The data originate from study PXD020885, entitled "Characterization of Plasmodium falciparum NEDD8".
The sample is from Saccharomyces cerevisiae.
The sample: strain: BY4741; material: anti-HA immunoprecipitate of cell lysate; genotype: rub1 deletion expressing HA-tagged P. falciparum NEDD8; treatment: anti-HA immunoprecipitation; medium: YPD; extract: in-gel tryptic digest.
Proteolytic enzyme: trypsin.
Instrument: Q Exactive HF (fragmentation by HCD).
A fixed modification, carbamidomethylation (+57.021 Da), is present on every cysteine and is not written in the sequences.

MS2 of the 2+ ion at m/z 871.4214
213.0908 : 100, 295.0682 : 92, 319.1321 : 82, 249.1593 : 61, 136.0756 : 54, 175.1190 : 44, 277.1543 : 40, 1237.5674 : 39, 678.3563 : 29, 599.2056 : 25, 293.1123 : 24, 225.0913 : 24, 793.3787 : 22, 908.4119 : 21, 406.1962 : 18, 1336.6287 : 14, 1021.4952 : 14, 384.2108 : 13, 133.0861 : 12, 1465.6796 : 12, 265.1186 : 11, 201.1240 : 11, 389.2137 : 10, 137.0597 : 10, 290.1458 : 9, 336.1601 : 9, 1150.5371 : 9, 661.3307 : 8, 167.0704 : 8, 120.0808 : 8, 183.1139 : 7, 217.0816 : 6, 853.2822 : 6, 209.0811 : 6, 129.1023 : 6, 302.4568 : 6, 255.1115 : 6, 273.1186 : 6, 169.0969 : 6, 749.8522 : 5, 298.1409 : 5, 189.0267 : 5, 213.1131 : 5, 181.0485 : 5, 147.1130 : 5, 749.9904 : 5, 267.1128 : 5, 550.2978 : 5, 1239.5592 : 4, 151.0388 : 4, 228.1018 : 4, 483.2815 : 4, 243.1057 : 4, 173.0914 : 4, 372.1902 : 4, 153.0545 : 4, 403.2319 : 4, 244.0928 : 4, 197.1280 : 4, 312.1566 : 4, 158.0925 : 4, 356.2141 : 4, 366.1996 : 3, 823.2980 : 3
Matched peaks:
ion	m/z
y1	175.1190
y2	290.1458
y3	403.2319
y4	550.2978
y5	678.3563
y6	793.3787
y7	908.4119
y8	1021.4952
y9	1150.5371
y10	1237.5674
y11	1336.6287
y12	1465.6796
b2	277.1543
b3	406.1962
y1-NH3	158.0925
y2-NH3	273.1186
y5-NH3	661.3307
a2	249.1593
internal-SE	217.0816
internal-DQ	244.0928
internal-YE-CO	265.1186
internal-YE	293.1123
immonium F	120.0808
immonium Y	136.0756
Call: IYEVSELDDQFIDR, probability 99%
Modifications: none
Elemental formula: C77H116N18O28
Calculated monoisotopic mass: 1740.8206 Da
Share of listed intensity explained: 47%
Bond coverage: 12 of 13
Protein match: Sphingolipid long chain base-responsive protein PIL1 (PIL1, P53252)
Position in protein: 108-121
Species: Saccharomyces cerevisiae
Precursor neutral mass: 1740.828 Da
Order taken from the database: I1-Y2